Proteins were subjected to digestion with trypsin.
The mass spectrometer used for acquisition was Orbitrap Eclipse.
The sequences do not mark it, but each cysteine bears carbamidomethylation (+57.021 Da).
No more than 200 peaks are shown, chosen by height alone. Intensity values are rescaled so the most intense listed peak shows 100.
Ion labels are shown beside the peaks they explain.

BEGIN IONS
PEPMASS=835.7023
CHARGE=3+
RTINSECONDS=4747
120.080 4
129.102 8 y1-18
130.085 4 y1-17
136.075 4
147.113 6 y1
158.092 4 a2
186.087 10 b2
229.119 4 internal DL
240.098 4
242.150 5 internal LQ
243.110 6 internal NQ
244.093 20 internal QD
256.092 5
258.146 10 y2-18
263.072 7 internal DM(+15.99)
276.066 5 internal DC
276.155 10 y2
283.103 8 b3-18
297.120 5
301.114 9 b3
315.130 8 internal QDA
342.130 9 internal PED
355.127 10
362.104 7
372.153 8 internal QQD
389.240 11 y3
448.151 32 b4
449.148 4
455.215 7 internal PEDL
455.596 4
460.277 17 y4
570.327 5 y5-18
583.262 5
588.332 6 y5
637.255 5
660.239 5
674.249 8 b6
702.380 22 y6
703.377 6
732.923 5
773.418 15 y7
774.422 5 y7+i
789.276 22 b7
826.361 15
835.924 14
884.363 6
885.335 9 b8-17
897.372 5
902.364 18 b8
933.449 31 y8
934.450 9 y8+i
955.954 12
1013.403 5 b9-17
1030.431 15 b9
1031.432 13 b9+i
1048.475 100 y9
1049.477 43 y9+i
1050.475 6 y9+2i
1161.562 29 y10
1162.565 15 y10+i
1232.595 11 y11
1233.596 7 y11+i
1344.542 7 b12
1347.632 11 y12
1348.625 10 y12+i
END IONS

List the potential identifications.
1) NADM(+15.99)PEDLQQDAIDCANQALEK - secure, 99%

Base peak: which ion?
m/z 1048.475 represents y9, namely the last 9 residues (DCANQALEK), charge 1+.

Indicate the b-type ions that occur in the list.
b2, b3, b4, b6, b7, b8, b9 and b12.

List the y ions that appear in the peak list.
y1, y2, y3, y4, y5, y6, y7, y8, y9, y10, y11 and y12.